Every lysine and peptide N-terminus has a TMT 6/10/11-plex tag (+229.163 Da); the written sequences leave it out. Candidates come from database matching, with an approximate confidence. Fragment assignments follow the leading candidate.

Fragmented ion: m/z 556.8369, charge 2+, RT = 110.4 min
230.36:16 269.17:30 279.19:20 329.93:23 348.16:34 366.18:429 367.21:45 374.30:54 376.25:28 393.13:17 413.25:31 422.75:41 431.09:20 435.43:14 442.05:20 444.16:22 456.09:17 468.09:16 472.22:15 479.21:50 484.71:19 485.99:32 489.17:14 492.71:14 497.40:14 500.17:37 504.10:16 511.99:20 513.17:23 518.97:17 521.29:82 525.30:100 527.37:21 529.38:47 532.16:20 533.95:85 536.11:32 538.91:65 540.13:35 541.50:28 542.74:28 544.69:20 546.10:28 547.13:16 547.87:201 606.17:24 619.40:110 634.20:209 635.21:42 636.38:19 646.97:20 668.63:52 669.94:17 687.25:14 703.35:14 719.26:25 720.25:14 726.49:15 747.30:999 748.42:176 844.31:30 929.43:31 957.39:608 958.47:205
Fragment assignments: y2 (269.17), y3-H2O (348.16), y3 (366.18), y3+i (367.21), y4 (479.21), b2 (521.29), precursor-H2O²⁺ (547.87), a3 (606.17), b3 (634.20), b3+i (635.21), b4 (747.30), b4+i (748.42), b5 (844.31), b6 (957.39), b6+i (958.47)
Ranked matches:
  YQILPLH [99%]
Mods: only the fixed ones | Monoisotopic mass: 1111.6593 Da | Precursor mass error: -0.0 ppm | Share of listed intensity explained: 69% | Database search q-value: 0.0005 | Specificity: one end was not made by the enzyme | Residues the ladder does not order: Y1-Q2

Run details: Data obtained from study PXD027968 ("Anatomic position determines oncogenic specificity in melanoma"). The sample comes from Homo sapiens. Cell lysis, anti-V5 immunoprecipitation on Protein G beads, on-bead trypsin/LysC digestion, TMT11-plex labelling, high-pH reversed-phase fractionation into 4 fractions; EASY-nLC 1200 with Orbitrap Fusion Lumos, MS3 SPS. Enzymatic digestion was performed using trypsin. Tandem mass spectra were obtained on Orbitrap Fusion Lumos by means of CID fragmentation. Fragments were measured at unit resolution, so match them within 0.5 m/z.